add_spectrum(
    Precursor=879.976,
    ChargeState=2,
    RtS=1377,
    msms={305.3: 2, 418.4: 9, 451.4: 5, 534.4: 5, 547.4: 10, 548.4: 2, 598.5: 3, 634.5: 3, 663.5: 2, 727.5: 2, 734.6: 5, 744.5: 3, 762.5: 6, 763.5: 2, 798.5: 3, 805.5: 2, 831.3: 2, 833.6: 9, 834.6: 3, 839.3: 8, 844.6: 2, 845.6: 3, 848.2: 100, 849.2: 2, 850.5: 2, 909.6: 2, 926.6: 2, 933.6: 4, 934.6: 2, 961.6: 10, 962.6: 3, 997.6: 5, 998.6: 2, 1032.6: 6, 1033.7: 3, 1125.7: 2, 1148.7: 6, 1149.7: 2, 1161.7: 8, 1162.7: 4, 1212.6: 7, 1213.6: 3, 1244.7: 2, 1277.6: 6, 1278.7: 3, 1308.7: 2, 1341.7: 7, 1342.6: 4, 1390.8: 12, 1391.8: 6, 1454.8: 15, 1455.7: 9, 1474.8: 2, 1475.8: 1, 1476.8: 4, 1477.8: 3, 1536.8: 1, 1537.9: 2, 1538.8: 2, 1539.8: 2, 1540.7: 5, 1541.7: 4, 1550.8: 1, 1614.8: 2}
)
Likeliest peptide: (itraq8)-IESQAQAEM(ox)K(itraq8)
Chance of being right: 0.99
Mods: an iTRAQ 8-plex tag on the N-terminus, oxidation on M9 and an iTRAQ 8-plex tag on K10
Calculated monoisotopic mass: 1757.9443 Da
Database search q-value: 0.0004
Order not shown by the fragments: none
Ions assigned:
961.6	b6
547.4	b2
418.4	b1
833.6	b5
1161.7	b8
1212.6	y8
1341.7	y9
762.5	b4
1032.6	b7
997.6	y6
734.6	a4
451.4	y1
1162.7	b8 M+1
933.6	a6
1342.6	y9 M+1
744.5	b4-H2O
598.5	y2
798.5	y4
634.5	b3
962.6	b6 M+1
1213.6	y8 M+1
1033.7	b7 M+1
834.6	b5 M+1
1308.7	b9
727.5	y3
998.6	y6 M+1
763.5	b4 M+1
548.4	b2 M+1

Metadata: The sample was obtained from Rattus rattus. Conditions of this sample: material: INS-1E insulinoma cells; strain: INS-1E. Enzyme: trypsin. Spectra from LTQ Orbitrap Velos, fragmentation method CID. Fragments were measured at unit resolution, so match them within 0.5 m/z.